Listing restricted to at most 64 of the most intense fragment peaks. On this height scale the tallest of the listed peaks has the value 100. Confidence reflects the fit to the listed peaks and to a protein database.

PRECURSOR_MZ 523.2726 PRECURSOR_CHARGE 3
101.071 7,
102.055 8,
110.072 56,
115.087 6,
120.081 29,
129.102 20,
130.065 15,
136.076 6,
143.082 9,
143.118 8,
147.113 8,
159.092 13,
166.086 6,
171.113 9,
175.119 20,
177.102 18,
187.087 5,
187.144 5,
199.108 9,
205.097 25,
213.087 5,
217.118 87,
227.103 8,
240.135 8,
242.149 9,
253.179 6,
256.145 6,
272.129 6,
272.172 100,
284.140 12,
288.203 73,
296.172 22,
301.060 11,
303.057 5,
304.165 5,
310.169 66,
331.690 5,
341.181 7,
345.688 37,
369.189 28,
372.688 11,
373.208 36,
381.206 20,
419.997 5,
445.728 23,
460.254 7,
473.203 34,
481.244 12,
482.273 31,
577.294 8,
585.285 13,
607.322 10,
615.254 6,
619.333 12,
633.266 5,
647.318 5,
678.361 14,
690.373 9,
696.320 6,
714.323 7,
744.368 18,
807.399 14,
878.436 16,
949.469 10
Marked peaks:
* 175.12 = y1 +R
* 288.20 = y2 +L
* 460.25 = y4 +GD
* 607.32 = y5 +F
* 304.17 = y5(2+)
* 678.36 = y6 +A
* 807.40 = y7 +E
* 878.44 = y8 +A
* 949.47 = y9 +A
* 369.19 = b3 +RPD
* 482.27 = b4 +I
* 619.33 = b5 +H
* 310.17 = b5(2+)
* 690.37 = b6 +A
* 345.69 = b6(2+)
* 381.21 = b7(2+) +A
* 445.73 = b8(2+) +E
* 481.24 = b9(2+) +A
* 115.09 = internal-AA-CO
* 143.08 = internal-AA
* 177.10 = internal-FG-CO
* 205.10 = internal-FG
* 213.09 = internal-PD
* 102.06 = imm(E)
* 110.07 = imm(H)
* 120.08 = imm(F)
Top hit: RPDIHAAEAFGDLR
P(correct): 99%
Alternative assignments: nothing close
Modifications: none
Chemical formula: C68H106N22O21
Calculated mass: 1566.7903 Da
Explained intensity: 50%
Bond coverage: 10 of 13
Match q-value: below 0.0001
Protein: Flagellar associated protein (CHLRE_12g536600v5, A0A2K3D574)
Residues: 2047-2060
Organism: Chlamydomonas reinhardtii
Observed mass: 1566.796 Da

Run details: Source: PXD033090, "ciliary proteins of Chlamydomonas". The biological material was derived from Chlamydomonas reinhardtii. Conditions of this sample: strain: 21gr (CC-1690, mt+); genotype: wild type; material: cilia. Peptides were generated by digestion with trypsin. Fragmentation: HCD; instrument: Q Exactive HF.